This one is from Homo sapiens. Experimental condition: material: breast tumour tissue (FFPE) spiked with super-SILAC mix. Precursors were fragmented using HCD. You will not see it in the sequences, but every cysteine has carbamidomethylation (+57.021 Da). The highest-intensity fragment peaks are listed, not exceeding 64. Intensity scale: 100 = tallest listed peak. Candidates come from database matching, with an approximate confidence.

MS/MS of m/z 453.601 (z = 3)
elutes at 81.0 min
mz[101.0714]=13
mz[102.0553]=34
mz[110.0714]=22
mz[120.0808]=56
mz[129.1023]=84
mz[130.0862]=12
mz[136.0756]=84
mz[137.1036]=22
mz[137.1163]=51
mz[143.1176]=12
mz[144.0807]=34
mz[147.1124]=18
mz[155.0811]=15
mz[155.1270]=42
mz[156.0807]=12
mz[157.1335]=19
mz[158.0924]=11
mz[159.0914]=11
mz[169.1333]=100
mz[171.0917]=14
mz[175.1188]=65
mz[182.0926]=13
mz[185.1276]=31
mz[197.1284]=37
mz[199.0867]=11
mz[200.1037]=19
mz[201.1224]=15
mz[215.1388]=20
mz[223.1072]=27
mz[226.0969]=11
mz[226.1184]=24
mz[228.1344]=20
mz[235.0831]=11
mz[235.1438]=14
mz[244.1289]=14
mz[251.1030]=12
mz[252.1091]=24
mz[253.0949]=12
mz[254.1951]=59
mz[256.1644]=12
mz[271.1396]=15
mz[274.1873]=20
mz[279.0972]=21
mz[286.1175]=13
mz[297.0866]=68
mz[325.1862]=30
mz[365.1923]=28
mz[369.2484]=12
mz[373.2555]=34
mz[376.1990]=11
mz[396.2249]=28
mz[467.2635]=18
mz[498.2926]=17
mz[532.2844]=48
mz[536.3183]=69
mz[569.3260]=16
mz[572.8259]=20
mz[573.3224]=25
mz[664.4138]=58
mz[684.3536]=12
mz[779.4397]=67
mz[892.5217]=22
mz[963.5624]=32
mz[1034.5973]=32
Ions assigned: y1+ = 175.1188; y2+ = 274.1873; y3+ = 373.2555; y4+ = 536.3183; y5+ = 664.4138; y6+ = 779.4397; y7+ = 892.5217; y8+ = 963.5624; y9+ = 1034.5973; b2+ = 197.1284; b3+ = 325.1862; b4+ = 396.2249; b5+ = 467.2635; y1-NH3+ = 158.0924; y10-H2O++ = 572.8259; y10-NH3++ = 573.3224; a2+ = 169.1333; internal-AI-CO = 157.1335; internal-AI = 185.1276; internal-QA = 200.1037; internal-VQ = 228.1344; internal-DK = 244.1289; internal-AAI = 256.1644; internal-QAA = 271.1396; immonium Q = 101.0714; immonium Y = 136.0756
Rank 1: PVQAAIDKYVVR
Probability: 99%
Mods: none
Formula: C62H103N17O17
Monoisotopic mass: 1357.7718 Da
Intensity explained: 49%
From protein: Tenascin-N (TNN, Q9UQP3)
Species: Homo sapiens
Neutral mass: 1357.781 Da
Order not fixed by the main ion series: P1-V2